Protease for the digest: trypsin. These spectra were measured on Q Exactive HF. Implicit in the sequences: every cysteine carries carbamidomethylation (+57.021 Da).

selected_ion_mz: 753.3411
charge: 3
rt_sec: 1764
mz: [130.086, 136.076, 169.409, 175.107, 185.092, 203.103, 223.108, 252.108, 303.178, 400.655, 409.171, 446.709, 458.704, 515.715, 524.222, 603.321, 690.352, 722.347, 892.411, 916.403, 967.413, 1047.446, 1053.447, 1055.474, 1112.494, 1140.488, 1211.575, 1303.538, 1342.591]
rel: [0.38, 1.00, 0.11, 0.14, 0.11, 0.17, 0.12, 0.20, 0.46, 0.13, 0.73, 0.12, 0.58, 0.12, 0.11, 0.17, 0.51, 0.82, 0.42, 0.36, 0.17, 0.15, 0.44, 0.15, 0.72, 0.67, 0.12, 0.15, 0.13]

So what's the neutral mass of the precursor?
Take the m/z, subtract 1.00728, multiply what remains by 3, and you get 2257.001 Da.

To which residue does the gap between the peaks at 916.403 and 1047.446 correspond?
Gap 131.043: methionine (M), residue mass 131.040.

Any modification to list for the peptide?
No reportable modification.

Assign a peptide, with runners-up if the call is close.
NHNGHQEVMVGYSDSGKDAGR
Reliability: 0.99
Other possibilities: none

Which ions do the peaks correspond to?
303.18 is y3 +AGR | 603.32 is y6 +GKD | 690.35 is y7 +S | 892.41 is y9 +SD | 446.71 is y9 2+ | 1055.47 is y10 +Y | 1112.49 is y11 +G | 1211.58 is y12 +V | 1342.59 is y13 +M | 252.11 is b2 +NH | 409.17 is b7 2+ | 916.40 is b8 +V | 458.70 is b8 2+ | 1047.45 is b9 +M | 524.22 is b9 2+ | 400.66 is b7-NH3 2+ | 515.72 is b9-NH3 2+ | 136.08 is Imm-Y

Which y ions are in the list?
y3, y6, y7, y9, y10, y11, y12 and y13.